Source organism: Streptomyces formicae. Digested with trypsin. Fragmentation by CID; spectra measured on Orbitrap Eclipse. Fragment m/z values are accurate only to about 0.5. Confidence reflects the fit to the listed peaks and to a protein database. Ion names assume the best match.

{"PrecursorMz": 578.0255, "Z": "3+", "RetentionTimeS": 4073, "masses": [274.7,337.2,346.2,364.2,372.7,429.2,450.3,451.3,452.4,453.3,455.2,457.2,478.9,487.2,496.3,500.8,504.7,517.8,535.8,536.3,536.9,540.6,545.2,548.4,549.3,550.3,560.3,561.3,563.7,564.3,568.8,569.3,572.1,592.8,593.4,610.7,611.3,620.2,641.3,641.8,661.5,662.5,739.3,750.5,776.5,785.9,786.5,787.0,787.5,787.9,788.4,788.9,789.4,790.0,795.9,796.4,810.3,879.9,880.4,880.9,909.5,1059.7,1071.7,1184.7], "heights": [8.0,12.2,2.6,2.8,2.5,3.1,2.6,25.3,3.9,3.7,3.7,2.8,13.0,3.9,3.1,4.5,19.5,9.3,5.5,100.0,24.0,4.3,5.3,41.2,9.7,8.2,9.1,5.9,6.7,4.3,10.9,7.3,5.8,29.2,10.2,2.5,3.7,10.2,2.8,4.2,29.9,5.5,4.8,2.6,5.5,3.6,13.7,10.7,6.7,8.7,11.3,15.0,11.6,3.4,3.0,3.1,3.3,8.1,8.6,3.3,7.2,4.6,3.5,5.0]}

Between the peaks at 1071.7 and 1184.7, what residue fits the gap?
Gap 113.0: leucine or isoleucine (L/I), residue mass 113.1.

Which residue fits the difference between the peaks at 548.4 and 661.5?
The gap is 113.1, which matches leucine or isoleucine (L/I), residue mass 113.1.

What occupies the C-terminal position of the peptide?
Lysine, K.

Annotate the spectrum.
- b7 2+, 536.3
- y2, 548.4
- y3, 661.5
- b8 2+, 592.8
- y1, 451.3
- b6 2+, 478.9
- b3 2+, 337.2
- y2 M+1, 549.3
- y2 2+, 274.7
- y3 M+1, 662.5
- y4, 776.5
- b8, 1184.7
- y7, 1059.7
- y1 M+1, 452.4
- b7, 1071.7
- b9 2+, 641.3
- b4 2+, 372.7

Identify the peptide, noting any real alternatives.
(+304.21)-RPDALVDLPK(+304.21) [confident]

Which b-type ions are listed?
b3, b4, b6, b7, b8 and b9.

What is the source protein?
Deferrochelatase (KY5_2274, A0A291Q6R2), residues 168 to 177.